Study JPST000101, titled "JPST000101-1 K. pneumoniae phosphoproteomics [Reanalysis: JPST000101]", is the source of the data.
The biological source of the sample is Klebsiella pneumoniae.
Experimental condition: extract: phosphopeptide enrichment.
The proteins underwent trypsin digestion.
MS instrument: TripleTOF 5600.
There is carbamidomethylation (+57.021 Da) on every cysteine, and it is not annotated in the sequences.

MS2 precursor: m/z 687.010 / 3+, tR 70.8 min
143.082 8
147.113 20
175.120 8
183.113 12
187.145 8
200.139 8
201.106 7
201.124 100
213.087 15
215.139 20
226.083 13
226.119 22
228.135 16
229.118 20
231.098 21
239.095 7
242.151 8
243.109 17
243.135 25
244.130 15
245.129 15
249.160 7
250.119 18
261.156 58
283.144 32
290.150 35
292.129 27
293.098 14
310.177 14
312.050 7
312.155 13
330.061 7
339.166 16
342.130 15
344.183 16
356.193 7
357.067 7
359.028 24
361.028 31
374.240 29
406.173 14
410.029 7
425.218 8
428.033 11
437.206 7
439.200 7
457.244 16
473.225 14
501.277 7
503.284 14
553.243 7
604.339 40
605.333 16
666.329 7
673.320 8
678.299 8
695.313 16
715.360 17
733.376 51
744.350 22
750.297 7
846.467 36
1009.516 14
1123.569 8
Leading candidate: AAFYQNLQNYLETELNK - 0.99
Formula: C93H139N23O30
Explained intensity: 39%
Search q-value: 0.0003
Measured neutral mass: 2058.008 Da
Labelled peaks: 143.082: b(2) | 147.113: y(1) | 244.130: y(2)-NH3 | 261.156: y(2) | 290.150: b(3) | 344.183: internal LET | 356.193: internal QNL | 374.240: y(3) | 406.173: internal YQN | 439.200: internal FYQ | 473.225: internal LETE | 503.284: y(4) | 553.243: internal FYQN | 604.339: y(5) | 678.299: b(6)-NH3 | 695.313: b(6) | 715.360: y(6)-H2O | 733.376: y(6) | 846.467: y(7) | 1009.516: y(8) | 1123.569: y(9)